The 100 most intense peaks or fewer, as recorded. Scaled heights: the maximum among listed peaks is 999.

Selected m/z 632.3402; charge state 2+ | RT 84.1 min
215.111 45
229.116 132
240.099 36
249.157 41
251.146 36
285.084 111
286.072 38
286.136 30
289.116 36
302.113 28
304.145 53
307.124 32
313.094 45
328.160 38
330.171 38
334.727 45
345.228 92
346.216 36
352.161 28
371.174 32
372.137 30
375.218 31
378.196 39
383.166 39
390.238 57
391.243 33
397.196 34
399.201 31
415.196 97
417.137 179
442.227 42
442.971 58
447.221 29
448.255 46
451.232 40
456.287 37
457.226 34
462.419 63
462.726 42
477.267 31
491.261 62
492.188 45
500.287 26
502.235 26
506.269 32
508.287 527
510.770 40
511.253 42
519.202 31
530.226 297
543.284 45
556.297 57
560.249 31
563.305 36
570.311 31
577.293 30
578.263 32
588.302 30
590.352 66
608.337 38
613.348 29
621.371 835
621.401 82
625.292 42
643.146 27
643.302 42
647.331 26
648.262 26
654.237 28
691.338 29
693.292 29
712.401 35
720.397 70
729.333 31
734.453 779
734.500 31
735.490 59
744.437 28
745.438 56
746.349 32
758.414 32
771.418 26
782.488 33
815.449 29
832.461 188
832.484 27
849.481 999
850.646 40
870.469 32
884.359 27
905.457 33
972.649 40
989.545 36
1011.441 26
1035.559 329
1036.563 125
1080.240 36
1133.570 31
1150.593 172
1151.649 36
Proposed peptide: LDWDLIYIGR (firm, 98%)
Modified residues: none | Elemental formula: C60H90N14O16 | Calculated mass: 1262.6659 Da | Precursor error: -0.1 ppm | Explained intensity: 62% | Measured neutral mass: 1262.666 Da | Residues whose order the peaks leave open: I8-R10
Annotated peaks: 345.23 [y3], 508.29 [y4], 621.37 [y5], 734.45 [y6], 849.48 [y7], 1035.56 [y8], 1150.59 [y9], 229.12 [b2], 415.20 [b3], 530.23 [b4], 643.30 [b5], 215.11 [y2-NH3], 491.26 [y4-NH3], 832.46 [y7-NH3], 1133.57 [y9-NH3], 625.29 [b5-H2O], 302.11 [internal-DW], 390.24 [internal-LIY], 417.14 [internal-DWD], 1036.56 [y8 isotope]

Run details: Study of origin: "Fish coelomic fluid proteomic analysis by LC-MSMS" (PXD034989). Digestion of the proteins employed trypsin. Measured on timsTOF Pro.